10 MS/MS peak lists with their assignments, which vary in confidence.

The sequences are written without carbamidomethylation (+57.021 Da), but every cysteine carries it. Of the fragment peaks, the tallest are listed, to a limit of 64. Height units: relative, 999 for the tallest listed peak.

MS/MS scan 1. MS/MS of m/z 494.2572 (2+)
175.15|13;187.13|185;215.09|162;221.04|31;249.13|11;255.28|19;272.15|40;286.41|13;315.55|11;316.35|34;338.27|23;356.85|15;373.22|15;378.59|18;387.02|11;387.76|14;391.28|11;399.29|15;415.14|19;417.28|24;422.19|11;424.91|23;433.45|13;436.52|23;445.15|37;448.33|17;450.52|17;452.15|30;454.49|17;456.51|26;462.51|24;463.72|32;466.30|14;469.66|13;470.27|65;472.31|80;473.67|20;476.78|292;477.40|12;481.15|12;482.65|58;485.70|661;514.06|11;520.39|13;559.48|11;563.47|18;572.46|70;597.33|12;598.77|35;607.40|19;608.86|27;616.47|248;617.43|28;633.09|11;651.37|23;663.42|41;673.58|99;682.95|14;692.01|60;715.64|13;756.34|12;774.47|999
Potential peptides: no confident match

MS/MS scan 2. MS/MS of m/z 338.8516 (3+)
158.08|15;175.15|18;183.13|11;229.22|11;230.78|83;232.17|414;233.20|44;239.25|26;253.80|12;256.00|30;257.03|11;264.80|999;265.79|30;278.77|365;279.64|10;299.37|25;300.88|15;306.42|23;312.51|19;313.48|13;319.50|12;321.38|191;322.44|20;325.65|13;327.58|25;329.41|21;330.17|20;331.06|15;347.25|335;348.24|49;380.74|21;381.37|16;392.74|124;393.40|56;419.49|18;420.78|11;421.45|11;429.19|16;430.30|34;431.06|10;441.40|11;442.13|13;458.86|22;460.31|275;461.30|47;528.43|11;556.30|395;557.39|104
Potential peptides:
1) MVINPEVGR, 0.95
Monoisotopic mass: 1013.5328 Da | From protein: Uncharacterized protein (LOC_Os11g18010, Q53NX7)
Fragment assignments:
158.08|15 [?];175.15|18 [?];183.13|11 [?];229.22|11 [?];230.78|83 [y(4)++];232.17|414 [y(2)];233.20|44 [?];239.25|26 [?];253.80|12 [?];256.00|30 [?];257.03|11 [?];264.80|999 [?];265.79|30 [?];278.77|365 [?];279.64|10 [?];299.37|25 [?];300.88|15 [?];306.42|23 [?];312.51|19 [?];313.48|13 [?];319.50|12 [?];321.38|191 [?];322.44|20 [?];325.65|13 [?];327.58|25 [?];329.41|21 [?];330.17|20 [?];331.06|15 [?];347.25|335 [?];348.24|49 [?];380.74|21 [?];381.37|16 [?];392.74|124 [?];393.40|56 [?];419.49|18 [?];420.78|11 [?];421.45|11 [?];429.19|16 [?];430.30|34 [?];431.06|10 [?];441.40|11 [?];442.13|13 [?];458.86|22 [?];460.31|275 [y(4)];461.30|47 [y(4) isotope];528.43|11 [?];556.30|395 [?];557.39|104 [?]

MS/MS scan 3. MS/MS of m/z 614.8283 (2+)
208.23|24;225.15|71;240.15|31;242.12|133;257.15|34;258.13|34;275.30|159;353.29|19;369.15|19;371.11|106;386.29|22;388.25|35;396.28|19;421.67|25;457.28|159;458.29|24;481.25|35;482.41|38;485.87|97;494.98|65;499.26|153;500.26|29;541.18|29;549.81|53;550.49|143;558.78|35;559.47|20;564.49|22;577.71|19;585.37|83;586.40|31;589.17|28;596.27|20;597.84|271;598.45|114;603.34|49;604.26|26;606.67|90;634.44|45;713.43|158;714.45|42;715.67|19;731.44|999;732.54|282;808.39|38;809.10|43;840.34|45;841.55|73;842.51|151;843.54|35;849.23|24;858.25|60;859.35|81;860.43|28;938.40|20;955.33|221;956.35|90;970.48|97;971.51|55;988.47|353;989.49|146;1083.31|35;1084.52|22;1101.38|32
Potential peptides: unknown

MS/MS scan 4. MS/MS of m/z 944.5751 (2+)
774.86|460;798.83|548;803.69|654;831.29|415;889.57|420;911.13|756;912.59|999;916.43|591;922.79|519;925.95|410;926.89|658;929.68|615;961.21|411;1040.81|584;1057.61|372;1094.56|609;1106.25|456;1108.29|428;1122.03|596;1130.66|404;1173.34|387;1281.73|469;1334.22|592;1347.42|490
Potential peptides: no reliable match

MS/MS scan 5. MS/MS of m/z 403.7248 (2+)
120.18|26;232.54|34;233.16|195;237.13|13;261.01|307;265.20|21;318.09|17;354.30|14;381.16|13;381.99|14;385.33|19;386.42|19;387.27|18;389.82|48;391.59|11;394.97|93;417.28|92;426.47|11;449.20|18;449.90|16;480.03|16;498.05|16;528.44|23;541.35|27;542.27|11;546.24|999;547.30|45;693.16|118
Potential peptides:
1) LFEVNGK, 0.75
2) anything else, 0.25
Fragment assignments:
120.18|26 [Imm-F];232.54|34 [?];233.16|195 [a(2)];237.13|13 [?];261.01|307 [b(2)];265.20|21 [?];318.09|17 [?];354.30|14 [?];381.16|13 [?];381.99|14 [?];385.33|19 [?];386.42|19 [?];387.27|18 [?];389.82|48 [?];391.59|11 [?];394.97|93 [?];417.28|92 [y(4)];426.47|11 [?];449.20|18 [?];449.90|16 [?];480.03|16 [?];498.05|16 [?];528.44|23 [?];541.35|27 [?];542.27|11 [?];546.24|999 [y(5)];547.30|45 [y(5) isotope];693.16|118 [y(6)]

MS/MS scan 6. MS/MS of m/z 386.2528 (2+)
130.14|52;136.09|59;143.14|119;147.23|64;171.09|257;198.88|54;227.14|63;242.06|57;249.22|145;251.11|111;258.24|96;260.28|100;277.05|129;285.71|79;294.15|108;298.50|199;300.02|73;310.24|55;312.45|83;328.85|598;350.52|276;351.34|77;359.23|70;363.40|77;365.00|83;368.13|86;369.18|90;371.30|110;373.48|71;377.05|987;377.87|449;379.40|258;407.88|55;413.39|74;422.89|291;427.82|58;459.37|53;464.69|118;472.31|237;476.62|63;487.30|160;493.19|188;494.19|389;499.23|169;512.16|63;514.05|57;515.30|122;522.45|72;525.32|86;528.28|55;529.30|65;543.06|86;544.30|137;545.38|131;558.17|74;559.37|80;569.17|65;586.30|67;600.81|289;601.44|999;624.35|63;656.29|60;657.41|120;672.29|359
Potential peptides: no reliable match

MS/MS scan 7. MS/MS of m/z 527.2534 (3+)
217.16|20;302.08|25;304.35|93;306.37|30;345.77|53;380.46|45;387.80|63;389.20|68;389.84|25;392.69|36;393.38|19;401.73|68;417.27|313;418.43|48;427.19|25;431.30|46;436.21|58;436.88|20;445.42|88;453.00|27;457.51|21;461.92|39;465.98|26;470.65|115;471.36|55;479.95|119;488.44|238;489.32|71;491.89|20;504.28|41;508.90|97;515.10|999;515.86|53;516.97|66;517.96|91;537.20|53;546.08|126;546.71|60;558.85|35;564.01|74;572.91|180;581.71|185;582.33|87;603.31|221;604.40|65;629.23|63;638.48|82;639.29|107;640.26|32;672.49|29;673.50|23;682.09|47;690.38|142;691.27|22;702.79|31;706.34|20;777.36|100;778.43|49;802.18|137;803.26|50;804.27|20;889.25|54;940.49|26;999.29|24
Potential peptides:
1) SETHALYSSDAIER with an M+1 precursor, 0.90
Monoisotopic mass: 1577.7322 Da
Fragment assignments:
217.16|20 [b(2)];302.08|25 [?];304.35|93 [y(2)];306.37|30 [?];345.77|53 [?];380.46|45 [?];387.80|63 [?];389.20|68 [y(7)++];389.84|25 [?];392.69|36 [?];393.38|19 [?];401.73|68 [b(7)++];417.27|313 [y(3)];418.43|48 [y(3) isotope];427.19|25 [?];431.30|46 [?];436.21|58 [?];436.88|20 [?];445.42|88 [b(8)++];453.00|27 [?];457.51|21 [?];461.92|39 [?];465.98|26 [?];470.65|115 [y(8)++];471.36|55 [?];479.95|119 [b(9)-H2O++];488.44|238 [y(4)];489.32|71 [y(4) isotope];491.89|20 [?];504.28|41 [?];508.90|97 [?];515.10|999 [?];515.86|53 [?];516.97|66 [?];517.96|91 [?];537.20|53 [?];546.08|126 [b(10)++];546.71|60 [?];558.85|35 [?];564.01|74 [?];572.91|180 [b(11)-H2O++];581.71|185 [b(11)++];582.33|87 [?];603.31|221 [y(5)];604.40|65 [y(5) isotope];629.23|63 [?];638.48|82 [b(12)++];639.29|107 [b(6)];640.26|32 [b(6) isotope];672.49|29 [?];673.50|23 [?];682.09|47 [?];690.38|142 [y(6)];691.27|22 [y(6) isotope];702.79|31 [b(13)++];706.34|20 [?];777.36|100 [y(7)];778.43|49 [y(7) isotope];802.18|137 [?];803.26|50 [?];804.27|20 [?];889.25|54 [?];940.49|26 [y(8)];999.29|24 [?]

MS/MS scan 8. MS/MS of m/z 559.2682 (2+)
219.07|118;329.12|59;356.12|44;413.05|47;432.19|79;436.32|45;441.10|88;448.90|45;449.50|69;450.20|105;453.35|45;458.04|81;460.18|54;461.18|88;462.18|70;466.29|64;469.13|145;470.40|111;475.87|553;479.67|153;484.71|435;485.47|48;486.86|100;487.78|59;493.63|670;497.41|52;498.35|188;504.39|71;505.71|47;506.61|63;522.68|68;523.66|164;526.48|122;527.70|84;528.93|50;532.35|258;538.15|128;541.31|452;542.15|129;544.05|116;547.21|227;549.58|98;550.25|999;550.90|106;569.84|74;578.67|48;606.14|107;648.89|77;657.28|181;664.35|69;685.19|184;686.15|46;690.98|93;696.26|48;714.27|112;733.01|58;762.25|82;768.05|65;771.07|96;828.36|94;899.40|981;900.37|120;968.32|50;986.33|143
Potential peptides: no confident match

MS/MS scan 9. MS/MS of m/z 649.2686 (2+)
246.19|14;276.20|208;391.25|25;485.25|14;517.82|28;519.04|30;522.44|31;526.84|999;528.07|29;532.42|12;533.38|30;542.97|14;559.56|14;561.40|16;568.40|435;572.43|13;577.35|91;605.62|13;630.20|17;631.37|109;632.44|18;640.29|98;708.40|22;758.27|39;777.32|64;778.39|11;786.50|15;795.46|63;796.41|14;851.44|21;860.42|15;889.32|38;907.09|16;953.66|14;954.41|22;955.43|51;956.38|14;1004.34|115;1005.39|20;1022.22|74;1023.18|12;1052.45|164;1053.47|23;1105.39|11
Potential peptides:
1) SGTPCSWMDTR, 0.99
Monoisotopic mass: 1296.5227 Da
Fragment assignments:
246.19|14 [b(3)];276.20|208 [y(2)];391.25|25 [y(3)];485.25|14 [b(5)-H2O];517.82|28 [y(8)-H2O++];519.04|30 [?];522.44|31 [y(4)];526.84|999 [y(8)++];528.07|29 [?];532.42|12 [?];533.38|30 [?];542.97|14 [?];559.56|14 [?];561.40|16 [?];568.40|435 [y(9)-H2O++];572.43|13 [?];577.35|91 [y(9)++];605.62|13 [?];630.20|17 [?];631.37|109 [?];632.44|18 [?];640.29|98 [parent-H2O++];708.40|22 [y(5)];758.27|39 [b(7)-H2O];777.32|64 [y(6)-H2O];778.39|11 [?];786.50|15 [?];795.46|63 [y(6)];796.41|14 [y(6) isotope];851.44|21 [?];860.42|15 [?];889.32|38 [b(8)-H2O];907.09|16 [?];953.66|14 [?];954.41|22 [?];955.43|51 [y(7)];956.38|14 [y(7) isotope];1004.34|115 [b(9)-H2O];1005.39|20 [b(9)-H2O isotope];1022.22|74 [?];1023.18|12 [?];1052.45|164 [y(8)];1053.47|23 [y(8) isotope];1105.39|11 [?]

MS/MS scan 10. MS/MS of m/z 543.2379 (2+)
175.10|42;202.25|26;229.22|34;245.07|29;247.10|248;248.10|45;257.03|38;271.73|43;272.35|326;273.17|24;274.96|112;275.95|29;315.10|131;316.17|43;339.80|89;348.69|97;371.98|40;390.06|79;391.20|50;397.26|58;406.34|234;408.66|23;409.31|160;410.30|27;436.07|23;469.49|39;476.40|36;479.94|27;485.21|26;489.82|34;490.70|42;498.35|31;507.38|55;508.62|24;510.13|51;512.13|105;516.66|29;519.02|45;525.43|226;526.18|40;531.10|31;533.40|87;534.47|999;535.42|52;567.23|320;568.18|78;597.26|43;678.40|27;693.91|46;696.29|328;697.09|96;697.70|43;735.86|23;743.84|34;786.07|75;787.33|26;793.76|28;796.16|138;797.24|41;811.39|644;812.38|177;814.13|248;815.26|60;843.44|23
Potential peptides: unknown

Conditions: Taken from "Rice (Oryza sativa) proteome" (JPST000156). The origin of the sample is Oryza sativa. The enzyme used for digestion was trypsin. Which instrument? LTQ Orbitrap. The fragment scans are low resolution (about ±0.5 m/z).